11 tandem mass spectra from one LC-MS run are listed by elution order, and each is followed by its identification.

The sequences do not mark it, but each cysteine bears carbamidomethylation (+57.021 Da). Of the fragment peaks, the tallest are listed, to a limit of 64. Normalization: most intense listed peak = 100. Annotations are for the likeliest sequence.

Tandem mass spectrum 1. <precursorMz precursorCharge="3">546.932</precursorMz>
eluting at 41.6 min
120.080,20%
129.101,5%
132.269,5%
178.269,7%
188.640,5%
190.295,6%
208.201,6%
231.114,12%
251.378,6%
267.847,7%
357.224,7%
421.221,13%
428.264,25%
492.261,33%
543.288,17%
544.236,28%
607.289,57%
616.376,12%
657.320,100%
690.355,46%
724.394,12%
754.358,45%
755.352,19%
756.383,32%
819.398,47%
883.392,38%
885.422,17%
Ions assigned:
mz,ion
421.221,y3
492.261,y4
607.289,y5
754.358,y6
883.392,y7
544.236,b5
657.320,b6
756.383,b7
885.422,b8
357.224,y3-64
428.264,y4-64
543.288,y5-64
690.355,y6-64
819.398,y7-64
120.080,b2-18^2+
Plausible peptides: {"KQDGDLVEFDAM[+15.9949]VR": "99%"}

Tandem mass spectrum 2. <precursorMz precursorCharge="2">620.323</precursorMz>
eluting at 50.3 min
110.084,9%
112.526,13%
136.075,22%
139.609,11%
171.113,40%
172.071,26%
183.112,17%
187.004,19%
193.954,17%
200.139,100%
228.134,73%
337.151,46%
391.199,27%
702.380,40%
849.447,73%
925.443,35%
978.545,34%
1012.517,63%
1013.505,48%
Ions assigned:
mz,ion
702.380,y6
849.447,y7
1012.517,y8
228.134,b2
391.199,b3
200.139,a2
136.075,imm Y
Plausible peptides: {"NLYFLQENAK": "90%"}

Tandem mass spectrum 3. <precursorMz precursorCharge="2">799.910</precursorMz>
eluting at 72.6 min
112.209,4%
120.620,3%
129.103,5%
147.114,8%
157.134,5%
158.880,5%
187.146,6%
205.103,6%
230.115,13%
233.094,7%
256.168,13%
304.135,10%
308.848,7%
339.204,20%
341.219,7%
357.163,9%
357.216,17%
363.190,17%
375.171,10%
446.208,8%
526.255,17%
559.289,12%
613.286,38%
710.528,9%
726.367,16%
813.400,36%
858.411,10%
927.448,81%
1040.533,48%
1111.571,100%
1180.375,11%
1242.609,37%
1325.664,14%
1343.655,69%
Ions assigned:
mz,ion
147.114,y1
363.190,y3
526.255,y4
613.286,y5
726.367,y6
813.400,y7
927.448,y8
1040.533,y9
1111.571,y10
1242.609,y11
1343.655,y12
256.168,b3
357.216,b4
559.289,b6
129.103,y1-18
339.204,b4-18
304.135,int(TMA)
Plausible peptides: {"AAITMAINSLSYSEK": "99%"}

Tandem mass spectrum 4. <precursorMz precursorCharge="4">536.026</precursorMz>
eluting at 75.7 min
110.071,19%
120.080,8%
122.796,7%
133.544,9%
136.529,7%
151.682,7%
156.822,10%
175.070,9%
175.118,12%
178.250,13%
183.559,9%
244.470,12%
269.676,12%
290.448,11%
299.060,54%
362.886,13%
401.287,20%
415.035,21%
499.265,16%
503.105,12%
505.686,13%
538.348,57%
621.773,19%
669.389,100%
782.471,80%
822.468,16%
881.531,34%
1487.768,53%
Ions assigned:
mz,ion
175.118,y1
401.287,y3
538.348,y4
269.676,y4^2+
669.389,y5
782.471,y6
881.531,y7
1487.768,y13
499.265,b5-18
621.773,b12-18^2+
175.070,int(SS)
110.071,imm H
120.080,imm F
Plausible peptides: {"QGAIFHSSSDTEVIMHLIR": "90%"}

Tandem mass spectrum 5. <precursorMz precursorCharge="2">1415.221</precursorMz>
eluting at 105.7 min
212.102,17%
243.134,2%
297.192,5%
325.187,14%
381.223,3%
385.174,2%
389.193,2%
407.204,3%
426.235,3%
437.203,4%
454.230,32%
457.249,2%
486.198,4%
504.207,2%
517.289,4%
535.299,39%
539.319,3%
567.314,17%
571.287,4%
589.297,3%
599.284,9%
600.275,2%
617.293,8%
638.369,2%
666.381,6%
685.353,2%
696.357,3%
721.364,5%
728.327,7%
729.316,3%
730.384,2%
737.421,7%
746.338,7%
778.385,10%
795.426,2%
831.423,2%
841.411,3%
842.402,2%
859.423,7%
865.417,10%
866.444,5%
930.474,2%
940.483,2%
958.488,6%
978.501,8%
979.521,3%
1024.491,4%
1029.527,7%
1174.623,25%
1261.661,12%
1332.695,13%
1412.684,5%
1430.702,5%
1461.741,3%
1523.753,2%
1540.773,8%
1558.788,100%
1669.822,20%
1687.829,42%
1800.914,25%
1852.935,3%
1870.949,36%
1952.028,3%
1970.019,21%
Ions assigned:
mz,ion
381.223,y3
535.299,y5
721.364,y7
778.385,y8
865.417,y9
978.501,y10
1174.623,y12
1261.661,y13
1332.695,y14
1461.741,y15
1558.788,y16
1687.829,y17
1800.914,y18
504.207,b4
617.293,b5
746.338,b6
859.423,b7
958.488,b8
1029.527,b9
1540.773,y16-18
1669.822,y17-18
486.198,b4-18
599.284,b5-18
728.327,b6-18
729.316,b6-17
841.411,b7-18
842.402,b7-17
940.483,b8-18
589.297,a5
831.423,a7
212.102,int(PN)
243.134,int(IE)
325.187,int(PNI)
385.174,int(PEAS)
389.193,int(PGPH)
454.230,int(PNIE)
567.314,int(PNIEI)
666.381,int(PNIEIV)
Plausible peptides: {"EYPNIEIVAIEPEASPVLSGGEPGPHK": "99%"}

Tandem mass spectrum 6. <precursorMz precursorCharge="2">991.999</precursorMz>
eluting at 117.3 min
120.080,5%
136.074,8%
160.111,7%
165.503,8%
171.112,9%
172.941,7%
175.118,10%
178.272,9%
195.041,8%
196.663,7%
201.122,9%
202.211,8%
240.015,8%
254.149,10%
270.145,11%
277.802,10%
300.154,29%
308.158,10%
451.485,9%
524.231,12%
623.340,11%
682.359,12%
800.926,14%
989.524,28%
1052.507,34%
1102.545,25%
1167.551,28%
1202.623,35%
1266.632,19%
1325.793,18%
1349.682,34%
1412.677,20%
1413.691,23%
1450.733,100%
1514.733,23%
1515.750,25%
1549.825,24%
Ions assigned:
mz,ion
175.118,y1
1052.507,y8
1412.677,y11
300.154,b3
1514.733,b14-18
120.080,imm F
136.074,imm Y
1413.691,y11 isotope
Plausible peptides: {"EGIAVTFVNPIEM[+15.9949]DYIR": "90%"}

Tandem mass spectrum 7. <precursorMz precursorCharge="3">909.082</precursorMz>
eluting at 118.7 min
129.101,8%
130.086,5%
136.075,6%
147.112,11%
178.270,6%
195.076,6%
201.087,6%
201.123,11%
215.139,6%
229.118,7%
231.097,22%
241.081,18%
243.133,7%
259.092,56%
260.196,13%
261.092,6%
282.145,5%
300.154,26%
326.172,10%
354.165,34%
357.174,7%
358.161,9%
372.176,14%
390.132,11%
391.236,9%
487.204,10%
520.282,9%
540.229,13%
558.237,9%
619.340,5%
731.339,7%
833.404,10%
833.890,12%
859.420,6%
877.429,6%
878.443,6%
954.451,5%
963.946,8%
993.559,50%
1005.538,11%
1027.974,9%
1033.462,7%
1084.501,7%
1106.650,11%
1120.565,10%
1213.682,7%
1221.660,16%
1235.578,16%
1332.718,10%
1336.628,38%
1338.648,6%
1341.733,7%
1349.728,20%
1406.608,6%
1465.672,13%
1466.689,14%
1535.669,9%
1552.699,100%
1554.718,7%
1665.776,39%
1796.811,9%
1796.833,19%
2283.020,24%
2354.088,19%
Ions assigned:
mz,ion
147.112,y1
260.196,y2
391.236,y3
520.282,y4
619.340,y5
877.429,y7
1005.538,y8
1120.565,y9
1235.578,y10
1336.628,y11
1465.672,y12
1552.699,y13
1665.776,y14
833.404,y14^2+
1796.833,y15
1027.974,y17^2+
1084.501,y18^2+
2283.020,y19
2354.088,y20
259.092,b2
372.176,b3
558.237,b5
129.101,y1-18
130.086,y1-17
859.420,y7-18
1535.669,y13-17
954.451,y16-18^2+
241.081,b2-18
354.165,b3-18
540.229,b5-18
231.097,a2
201.123,int(LS)
215.139,int(EL-28)
229.118,int(DI)
243.133,int(EL)
261.092,int(EM)
358.161,int(DIE)
390.132,int(EEM)
487.204,int(DIEE)
Plausible peptides: {"EELADIEEMLSETDDKEEVEMLK": "99%"}
Likely co-fragmented peptide: EAVGIQDLPSTLYTALK [z=2] - b2 201.087, b3 300.154, b4 357.174, y9 993.559, y10 1106.650, y12 1349.728

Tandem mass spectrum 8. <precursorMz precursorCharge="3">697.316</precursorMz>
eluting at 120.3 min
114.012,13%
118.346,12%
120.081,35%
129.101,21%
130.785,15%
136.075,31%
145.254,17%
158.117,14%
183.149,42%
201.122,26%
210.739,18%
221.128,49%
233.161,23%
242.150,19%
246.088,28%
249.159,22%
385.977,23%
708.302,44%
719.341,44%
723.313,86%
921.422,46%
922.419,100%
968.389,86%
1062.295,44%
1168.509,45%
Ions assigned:
mz,ion
723.313,y6
968.389,y8
1168.509,y10
921.422,y16^2+
708.302,b6
922.419,b8
221.128,a2
201.122,int(SL)
120.081,imm F
Plausible peptides: {"TFASDWLTSLNMSSENMR": "90%"}

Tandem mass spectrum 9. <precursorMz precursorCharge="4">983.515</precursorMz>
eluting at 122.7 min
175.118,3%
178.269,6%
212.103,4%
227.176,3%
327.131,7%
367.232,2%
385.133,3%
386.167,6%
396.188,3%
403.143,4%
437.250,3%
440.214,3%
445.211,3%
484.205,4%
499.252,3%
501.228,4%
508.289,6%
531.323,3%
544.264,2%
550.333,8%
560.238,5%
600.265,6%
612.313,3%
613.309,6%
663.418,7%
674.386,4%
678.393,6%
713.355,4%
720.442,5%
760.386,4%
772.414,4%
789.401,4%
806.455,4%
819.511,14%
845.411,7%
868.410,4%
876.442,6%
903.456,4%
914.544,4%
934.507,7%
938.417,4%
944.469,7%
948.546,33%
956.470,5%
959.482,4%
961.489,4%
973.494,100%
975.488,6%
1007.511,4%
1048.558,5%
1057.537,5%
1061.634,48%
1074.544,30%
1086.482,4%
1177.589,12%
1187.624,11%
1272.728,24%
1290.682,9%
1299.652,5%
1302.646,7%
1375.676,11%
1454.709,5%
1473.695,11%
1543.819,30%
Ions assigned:
mz,ion
674.386,y6
789.401,y7
876.442,y8
973.494,y9
1074.544,y10
1187.624,y11
1302.646,y12
1473.695,y14
437.250,b4
550.333,b5
663.418,b6
720.442,b7
819.511,b8
948.546,b9
1061.634,b10
531.323,b10^2+
1272.728,b12
956.470,y9-17
212.103,int(PN)
227.176,int(IL)
386.167,int(VGND)
396.188,int(PNPS)
445.211,int(PSM[+15.9949]I)
560.238,int(PSM[+15.9949]ID)
600.265,int(PSDTAQ)
Plausible peptides: {"VLSHILGVELPNPSM[+15.9949]IDESVVIVGNDLTPSDTAQLNK": "90%"}
Likely co-fragmented peptide: DADTVTVDGVHAELAANIGTPNDLPGVIENGAQGIGLYR [z=4] - y1 175.118, b4 403.143, y4 508.289, y6 678.393, y7 806.455, y9 934.507, y10 1048.558, y11 1177.589, y12 1290.682, y15 1543.819

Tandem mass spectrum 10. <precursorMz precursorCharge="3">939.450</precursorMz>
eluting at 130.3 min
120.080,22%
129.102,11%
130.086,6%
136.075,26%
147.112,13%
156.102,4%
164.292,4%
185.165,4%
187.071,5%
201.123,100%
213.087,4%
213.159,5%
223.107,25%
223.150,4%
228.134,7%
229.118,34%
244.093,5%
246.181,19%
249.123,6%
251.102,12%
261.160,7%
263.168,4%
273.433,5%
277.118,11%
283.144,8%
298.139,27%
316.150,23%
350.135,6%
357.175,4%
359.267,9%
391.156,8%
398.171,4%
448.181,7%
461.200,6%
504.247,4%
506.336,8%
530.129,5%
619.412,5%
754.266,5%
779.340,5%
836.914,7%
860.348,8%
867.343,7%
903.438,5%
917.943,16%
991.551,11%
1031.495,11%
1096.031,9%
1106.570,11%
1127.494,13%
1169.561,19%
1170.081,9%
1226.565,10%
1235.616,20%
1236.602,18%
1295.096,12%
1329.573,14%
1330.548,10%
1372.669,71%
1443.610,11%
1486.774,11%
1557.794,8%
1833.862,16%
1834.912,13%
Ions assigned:
mz,ion
147.112,y1
246.181,y2
359.267,y3
506.336,y4
619.412,y5
991.551,y9
1106.570,y10
1235.616,y11
1372.669,y12
917.943,y16^2+
1031.495,y18^2+
1096.031,y19^2+
1169.561,y20^2+
229.118,b2
316.150,b3
129.102,y1-18
130.086,y1-17
298.139,b3-18
461.200,b4-18
1127.494,b9-18
201.123,a2
185.165,int(LV-28)
187.071,int(DA)
213.159,int(LV)
223.107,int(SY-28)
228.134,int(NI)
244.093,int(EN)
249.123,int(FE-28)
251.102,int(SY)
261.160,int(LF)
277.118,int(FE)
350.135,int(YDA)
357.175,int(ENI)
398.171,int(SYF)
504.247,int(FENI)
120.080,imm F
136.075,imm Y
Plausible peptides: {"DISYFENIYDALHEDGDAELFLVK": "99%"}

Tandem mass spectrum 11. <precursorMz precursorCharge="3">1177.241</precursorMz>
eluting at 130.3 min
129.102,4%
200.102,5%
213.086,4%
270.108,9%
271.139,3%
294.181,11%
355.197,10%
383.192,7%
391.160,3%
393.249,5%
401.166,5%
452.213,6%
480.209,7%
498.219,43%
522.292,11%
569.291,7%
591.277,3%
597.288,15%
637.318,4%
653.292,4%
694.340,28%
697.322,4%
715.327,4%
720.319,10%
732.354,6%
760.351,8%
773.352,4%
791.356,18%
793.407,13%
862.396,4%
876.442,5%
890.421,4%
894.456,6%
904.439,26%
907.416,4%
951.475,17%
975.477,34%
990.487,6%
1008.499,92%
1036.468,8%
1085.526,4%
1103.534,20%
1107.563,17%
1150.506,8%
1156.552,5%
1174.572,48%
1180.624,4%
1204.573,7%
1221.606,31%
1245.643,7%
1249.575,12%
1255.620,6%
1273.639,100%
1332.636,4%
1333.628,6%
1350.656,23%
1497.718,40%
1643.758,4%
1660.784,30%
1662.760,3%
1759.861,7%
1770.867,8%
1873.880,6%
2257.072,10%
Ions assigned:
mz,ion
294.181,y2
393.249,y3
522.292,y4
637.318,y5
694.340,y6
793.407,y7
894.456,y8
951.475,y9
1008.499,y10
1107.563,y11
1221.606,y12
1350.656,y13
1497.718,y14
1660.784,y15
1759.861,y16
2257.072,y21
591.277,b5
720.319,b6
791.356,b7
904.439,b8
975.477,b9
1103.534,b10
1174.572,b11
1273.639,b12
1770.867,b17
129.102,y1-18
876.442,y8-18
990.487,y10-18
1204.573,y12-17
1332.636,y13-18
1333.628,y13-17
1643.758,y15-17
773.352,b7-18
1085.526,b10-18
1156.552,b11-18
1255.620,b12-18
1245.643,a12
200.102,int(AQ)
213.086,int(PD)
270.108,int(PDG)
271.139,int(AQA)
383.192,int(AVPD)
391.160,int(FEN)
401.166,int(DGID)
498.219,int(PDGID)
597.288,int(PDGIDV)
Plausible peptides: {"KEDFAEALAQAVPDGIDVYFENVGGTVGDEVFK": "99%"}

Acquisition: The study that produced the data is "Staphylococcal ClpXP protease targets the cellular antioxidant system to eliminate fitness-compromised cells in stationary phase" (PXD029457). Sample source (organism): Staphylococcus aureus. The protease here was trypsin. The instrument used was Orbitrap Fusion Lumos.